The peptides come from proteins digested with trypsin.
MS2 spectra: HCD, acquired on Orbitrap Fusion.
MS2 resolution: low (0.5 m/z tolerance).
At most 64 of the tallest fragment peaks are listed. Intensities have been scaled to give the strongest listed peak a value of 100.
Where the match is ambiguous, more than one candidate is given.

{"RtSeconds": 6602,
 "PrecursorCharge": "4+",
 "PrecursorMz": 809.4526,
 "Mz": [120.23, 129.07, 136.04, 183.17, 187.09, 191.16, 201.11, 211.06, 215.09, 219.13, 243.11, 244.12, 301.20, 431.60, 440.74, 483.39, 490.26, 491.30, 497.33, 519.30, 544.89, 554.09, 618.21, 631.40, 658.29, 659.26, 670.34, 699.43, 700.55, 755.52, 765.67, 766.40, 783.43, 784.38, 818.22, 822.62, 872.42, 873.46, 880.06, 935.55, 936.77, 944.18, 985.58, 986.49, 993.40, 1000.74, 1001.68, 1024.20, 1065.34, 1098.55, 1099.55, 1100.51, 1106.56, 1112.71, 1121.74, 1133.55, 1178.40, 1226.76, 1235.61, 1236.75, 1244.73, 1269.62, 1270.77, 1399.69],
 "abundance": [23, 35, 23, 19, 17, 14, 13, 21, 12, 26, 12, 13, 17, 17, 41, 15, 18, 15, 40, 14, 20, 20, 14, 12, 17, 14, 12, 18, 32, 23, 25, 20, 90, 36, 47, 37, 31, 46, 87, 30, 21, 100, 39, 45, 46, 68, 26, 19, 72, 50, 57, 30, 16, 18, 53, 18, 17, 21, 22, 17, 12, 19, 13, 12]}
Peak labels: 699.43 [y(6)], 1399.69 [y(13)], 700.55 [y(13)^2], 765.67 [y(14)^2 +M], 822.62 [y(15)^2 +I], 880.06 [y(16)^2 +D], 944.18 [y(17)^2 +Q], 1000.74 [y(18)^2 +L], 1065.34 [y(19)^2 +E], 1121.74 [y(20)^2 +L], 1178.40 [y(21)^2 +L], 1226.76 [y(22)^2 +P], 818.22 [y(22)^3], 215.09 [b(2) +TL], 670.34 [b(6)], 783.43 [b(7) +L], 440.74 [b(8)^2 +P], 993.40 [b(9) +L], 497.33 [b(9)^2], 1106.56 [b(10) +L], 554.09 [b(10)^2], 1235.61 [b(11) +E], 618.21 [b(11)^2], 129.07 [y(1)-H2O], 187.09 [a(2)], 1112.71 [y(10) or y(20)-H2O^2], 784.38 [b(7) M+1], 1236.75 [b(11) M+1]
Top hit: TLRDPSLPLLELQDIMTSVSGRIPLNVEK
Match confidence: 99%
Not ruled out: n/a
Mods: none; Formula: C142H244N38O45S; Calculated monoisotopic mass: 3233.7693 Da; Explained intensity: 55%; Bonds covered: 13 of 28; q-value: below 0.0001; Protein's organism: Mus musculus